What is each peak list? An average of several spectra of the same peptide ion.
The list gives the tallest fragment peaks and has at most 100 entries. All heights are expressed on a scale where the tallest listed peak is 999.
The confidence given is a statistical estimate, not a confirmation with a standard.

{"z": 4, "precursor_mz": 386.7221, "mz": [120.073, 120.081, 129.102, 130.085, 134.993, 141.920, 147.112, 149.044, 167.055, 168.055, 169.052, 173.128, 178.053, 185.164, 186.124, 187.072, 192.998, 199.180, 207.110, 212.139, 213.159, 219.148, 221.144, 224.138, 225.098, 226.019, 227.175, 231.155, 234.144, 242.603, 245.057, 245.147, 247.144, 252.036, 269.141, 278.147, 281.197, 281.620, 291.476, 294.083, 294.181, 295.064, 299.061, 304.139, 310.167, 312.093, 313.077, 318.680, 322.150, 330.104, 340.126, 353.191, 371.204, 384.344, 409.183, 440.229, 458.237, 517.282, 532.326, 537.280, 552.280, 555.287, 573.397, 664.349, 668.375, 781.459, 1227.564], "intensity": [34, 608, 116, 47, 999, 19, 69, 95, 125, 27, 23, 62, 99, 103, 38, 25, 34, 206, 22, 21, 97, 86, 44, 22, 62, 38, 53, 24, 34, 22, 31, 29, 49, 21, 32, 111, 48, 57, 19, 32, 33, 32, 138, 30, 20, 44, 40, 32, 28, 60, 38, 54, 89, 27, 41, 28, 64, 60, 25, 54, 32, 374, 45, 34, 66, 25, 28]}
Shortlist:
  GKLSMFVLLPSHSK (high)
Modified residues: none; Theoretical neutral mass: 1542.8592 Da; Organism: Homo sapiens; Order not shown by the fragments: G1-K2, L3-M5
Fragment assignments: imm(F) = 120.08, y1-H2O = 129.10, y1-NH3 = 130.09, y1 = 147.11, b2 = 186.12, y2 = 234.14, y5-H2O++ = 269.14, y5++ = 278.15, b3-H2O = 281.20, y8+++ = 294.18, internal PSH-H2O = 304.14, internal PSH = 322.15, y3-H2O = 353.19, y3 = 371.20, internal PSHS = 409.18, y4-H2O = 440.23, y4 = 458.24, b5 = 517.28, y5-H2O = 537.28, y5 = 555.29, b6 = 664.35, y6 = 668.38, y7 = 781.46

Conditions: Taxon: Homo sapiens. Fragmentation type: HCD.